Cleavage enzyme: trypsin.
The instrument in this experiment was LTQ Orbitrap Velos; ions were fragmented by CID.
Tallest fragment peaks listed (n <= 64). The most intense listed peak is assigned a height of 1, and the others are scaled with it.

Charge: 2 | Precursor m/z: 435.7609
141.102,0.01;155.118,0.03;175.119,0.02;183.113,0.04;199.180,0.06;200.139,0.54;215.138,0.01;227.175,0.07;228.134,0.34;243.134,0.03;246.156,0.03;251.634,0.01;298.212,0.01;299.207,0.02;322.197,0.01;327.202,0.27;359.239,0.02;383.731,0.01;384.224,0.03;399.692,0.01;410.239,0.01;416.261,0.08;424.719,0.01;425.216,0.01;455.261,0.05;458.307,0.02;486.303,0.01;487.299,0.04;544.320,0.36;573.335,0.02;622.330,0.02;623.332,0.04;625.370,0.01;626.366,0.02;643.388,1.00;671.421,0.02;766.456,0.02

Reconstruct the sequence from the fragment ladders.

Precursor m/z 435.7609 at 2+ works out to 869.507 Da neutral mass.

The y series is read from the C-terminus and starts from water plus a proton (19.018):
y1 175.119: +156.101 = R
y2 246.156: +71.037 = A
y3 359.239: +113.083 = L/I
y4 416.261: +57.022 = G
y5 487.299: +71.038 = A
y6 544.320: +57.021 = G
y7 643.388: +99.068 = V
Whole peptide (MH+) minus the last y ion: 227.13 = a gap that may be A + R, or L/I + N, or Q + V (this step gives no order)

Beginning at a proton (1.007), read the b ions from the N-terminus:
b2 228.134: +227.127 = a gap that may be A + R, or L/I + N, or Q + V (this step gives no order)
b3 327.202: +99.068 = V
b4 384.224: +57.022 = G
b5 455.261: +71.037 = A
b7 625.370: +170.109 = a gap that may be A + V, or G + L/I (this step gives no order)
Subtracting water and the last b ion from MH+: 227.13 = a gap that may be A + R, or L/I + N, or Q + V (this step gives no order)

Sequence with mass gaps: <227.127>VGAGLAR. Each L may be isoleucine.

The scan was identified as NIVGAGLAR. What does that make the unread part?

The gap of 227.127 is NI, calculated 227.127.
Peptide mass: 869.508 Da (calculated).

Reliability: secure, 99%
Fragment assignments:
| m/z | ion |
|---|---|
| 175.119 | y1 |
| 200.139 | a2 |
| 228.134 | b2 |
| 246.156 | y2 |
| 299.207 | a3 |
| 322.197 | y7++ |
| 327.202 | b3 |
| 359.239 | y3 |
| 384.224 | b4 |
| 416.261 | y4 |
| 455.261 | b5 |
| 487.299 | y5 |
| 544.320 | y6 |
| 625.370 | b7 |
| 626.366 | y7-NH3 |
| 643.388 | y7 |